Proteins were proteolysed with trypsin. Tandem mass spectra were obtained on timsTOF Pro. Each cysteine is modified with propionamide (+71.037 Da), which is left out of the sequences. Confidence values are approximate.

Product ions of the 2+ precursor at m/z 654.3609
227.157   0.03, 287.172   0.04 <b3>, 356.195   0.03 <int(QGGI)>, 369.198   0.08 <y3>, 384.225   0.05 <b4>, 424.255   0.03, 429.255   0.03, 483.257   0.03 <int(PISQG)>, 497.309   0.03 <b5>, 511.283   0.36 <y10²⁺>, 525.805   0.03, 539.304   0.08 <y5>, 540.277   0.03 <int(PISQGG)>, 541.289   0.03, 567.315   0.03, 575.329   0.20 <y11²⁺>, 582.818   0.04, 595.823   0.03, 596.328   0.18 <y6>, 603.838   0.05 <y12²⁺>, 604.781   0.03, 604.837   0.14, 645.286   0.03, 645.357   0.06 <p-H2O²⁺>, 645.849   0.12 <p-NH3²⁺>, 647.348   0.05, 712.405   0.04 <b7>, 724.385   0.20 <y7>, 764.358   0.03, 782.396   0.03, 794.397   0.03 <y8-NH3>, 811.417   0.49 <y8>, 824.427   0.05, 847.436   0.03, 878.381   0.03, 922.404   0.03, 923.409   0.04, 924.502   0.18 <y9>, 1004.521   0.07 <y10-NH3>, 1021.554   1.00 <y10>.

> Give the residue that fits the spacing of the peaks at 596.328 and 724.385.
Measured gap 128.057 versus residue mass 128.059: a match to glutamine (Q).

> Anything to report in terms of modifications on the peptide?
No, none.

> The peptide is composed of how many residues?
13 residues in total.

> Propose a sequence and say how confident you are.
TGKPISQGGIHGR (99%)

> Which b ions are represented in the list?
b3, b4, b5 and b7.

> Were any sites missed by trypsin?
No missed cleavages.

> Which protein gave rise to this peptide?
Glutamate dehydrogenase 2, mitochondrial (GLUD2, P49448), residues 256 to 268; the same sequence is also encoded elsewhere (other genes: 1).